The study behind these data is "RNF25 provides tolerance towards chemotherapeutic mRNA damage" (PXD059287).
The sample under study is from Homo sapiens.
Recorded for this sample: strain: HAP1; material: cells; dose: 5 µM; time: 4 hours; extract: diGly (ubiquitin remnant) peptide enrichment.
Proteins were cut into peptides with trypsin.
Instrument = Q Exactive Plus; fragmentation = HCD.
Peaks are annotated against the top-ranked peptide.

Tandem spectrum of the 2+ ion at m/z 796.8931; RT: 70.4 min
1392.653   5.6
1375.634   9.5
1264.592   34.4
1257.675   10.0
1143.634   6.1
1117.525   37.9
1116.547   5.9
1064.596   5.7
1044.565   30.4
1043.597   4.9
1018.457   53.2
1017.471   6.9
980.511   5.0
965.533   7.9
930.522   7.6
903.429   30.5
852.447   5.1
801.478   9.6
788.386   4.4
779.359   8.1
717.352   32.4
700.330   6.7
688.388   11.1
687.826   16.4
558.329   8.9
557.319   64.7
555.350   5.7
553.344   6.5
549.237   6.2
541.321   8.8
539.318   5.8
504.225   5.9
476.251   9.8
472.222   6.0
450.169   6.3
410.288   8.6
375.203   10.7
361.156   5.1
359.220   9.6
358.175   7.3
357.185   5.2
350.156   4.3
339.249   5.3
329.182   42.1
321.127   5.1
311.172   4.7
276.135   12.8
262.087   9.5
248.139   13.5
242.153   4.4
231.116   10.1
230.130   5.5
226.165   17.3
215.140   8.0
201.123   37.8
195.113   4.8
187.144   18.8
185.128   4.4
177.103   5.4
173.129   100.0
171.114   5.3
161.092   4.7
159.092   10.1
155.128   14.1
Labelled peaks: 155.128 -> y1 +K[Label:13C(6)15N(2)], 226.165 -> y2 +A, 339.249 -> y3 +I, 410.288 -> y4 +A, 541.321 -> y5 +M, 688.388 -> y6 +F, 801.478 -> y7 +I, 930.522 -> y8 +E, 1044.565 -> y9 +N, 1143.634 -> y10 +V, 1257.675 -> y11 +N, 450.169 -> b4, 549.237 -> b5 +V, 161.092 -> a2, 788.386 -> parent-NH3 2+
Leading candidate: TSM[Oxidation]NVNEIFMAIAK[Label:13C(6)15N(2)] [90%]
Mods: oxidation on M3 and a heavy SILAC label on K14
Monoisotopic mass: 1591.7829 Da
Mass error: -7.1 ppm
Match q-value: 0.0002
Source protein: Ras-related protein Rab-5A (RAB5A, P20339)
Position in protein: 166-179
Observed mass: 1591.772 Da
Order not fixed by the main ion series: T1-M3